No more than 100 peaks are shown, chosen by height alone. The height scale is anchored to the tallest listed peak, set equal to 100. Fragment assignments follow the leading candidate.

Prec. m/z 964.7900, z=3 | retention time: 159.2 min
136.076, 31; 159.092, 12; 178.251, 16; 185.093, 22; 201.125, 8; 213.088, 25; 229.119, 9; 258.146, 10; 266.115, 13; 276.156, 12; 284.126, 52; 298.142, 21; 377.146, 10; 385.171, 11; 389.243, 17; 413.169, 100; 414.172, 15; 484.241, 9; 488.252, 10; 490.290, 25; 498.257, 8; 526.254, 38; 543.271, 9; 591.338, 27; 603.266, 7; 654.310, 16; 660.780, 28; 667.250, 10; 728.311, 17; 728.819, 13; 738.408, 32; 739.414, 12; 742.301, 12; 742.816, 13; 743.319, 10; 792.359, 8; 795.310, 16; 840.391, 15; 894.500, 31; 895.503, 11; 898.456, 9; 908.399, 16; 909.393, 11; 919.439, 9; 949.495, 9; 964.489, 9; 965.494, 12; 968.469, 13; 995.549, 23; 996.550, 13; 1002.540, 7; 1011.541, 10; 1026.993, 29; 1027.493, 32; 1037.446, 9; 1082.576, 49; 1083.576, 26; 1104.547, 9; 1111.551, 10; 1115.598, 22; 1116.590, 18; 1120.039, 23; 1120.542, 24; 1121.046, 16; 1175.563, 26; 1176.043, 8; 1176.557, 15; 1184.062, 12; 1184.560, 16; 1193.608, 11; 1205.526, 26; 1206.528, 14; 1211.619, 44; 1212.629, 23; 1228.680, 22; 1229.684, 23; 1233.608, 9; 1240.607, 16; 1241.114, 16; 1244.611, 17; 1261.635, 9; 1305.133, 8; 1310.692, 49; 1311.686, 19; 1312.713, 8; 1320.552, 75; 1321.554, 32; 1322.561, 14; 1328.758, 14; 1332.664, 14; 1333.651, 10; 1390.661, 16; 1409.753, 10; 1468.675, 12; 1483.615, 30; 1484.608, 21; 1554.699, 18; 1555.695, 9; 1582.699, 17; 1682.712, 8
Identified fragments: y2 +EK at 276.156 | y3 +I at 389.243 | y4 +T at 490.290 | y5 +T at 591.338 | y6 +F at 738.408 | y8 +GV at 894.500 | y9 +T at 995.549 | y10 +S at 1082.576 | y11 +E at 1211.619 | y12 +V at 1310.692 | y13 +V at 1409.753 | y17^2 at 919.439 | y20^2 +GAS at 1026.993 | y21^2 +W at 1120.039 | y22^2 +Q at 1184.062 | y23^2 +I at 1240.607 | y24^2 +E at 1305.133 | b2 +DP at 213.088 | b3 +A at 284.126 | b4 +E at 413.169 | b5 +I at 526.254 | b6 +Q at 654.310 | b7 +W at 840.391 | b13 at 1320.552 | b14 +Y at 1483.615 | b15 +V at 1582.699 | y2-H2O at 258.146 | y11-H2O at 1193.608 | y22-NH3^2 at 1175.563 | b3-H2O at 266.115 | a2 at 185.093 | a4 at 385.171 | a5 at 498.257 | a15 at 1554.699 | int. VE-CO at 201.125 | int. VE at 229.119 | int. PAE at 298.142 | imm(Y) at 136.076 | imm(W) at 159.092 | b4 M+1 at 414.172 | y6 M+1 at 739.414 | y8 M+1 at 895.503 | y9 M+1 at 996.550 | y20^2 M+1 at 1027.493 | y10 M+1 at 1083.576 | y21^2 M+1 at 1120.542 | y21^2 M+2 at 1121.046 | y22^2 M+1 at 1184.560 | y11 M+1 at 1212.629 | y23^2 M+1 at 1241.114 | y12 M+1 at 1311.686 | b13 M+1 at 1321.554 | b13 M+2 at 1322.561 | b14 M+1 at 1484.608 | a15 M+1 at 1555.695
Match: DPAEIQWGASGADYVVESTGVFTTIEK with a sodium ion in place of a proton (+21.982 Da) (unlocalised) (confidence 90%)
Neutral mass: 2891.348 Da

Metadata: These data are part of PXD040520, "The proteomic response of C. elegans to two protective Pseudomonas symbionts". Species sampled: Caenorhabditis elegans. Sample conditions: material: whole body; genotype: wild type; treatment: Pseudomonas lurida MYb11; time: 12 h post L4 (young adult); medium: peptone-free medium plates. The peptides come from proteins digested with trypsin. These are HCD spectra acquired on Orbitrap Fusion Lumos.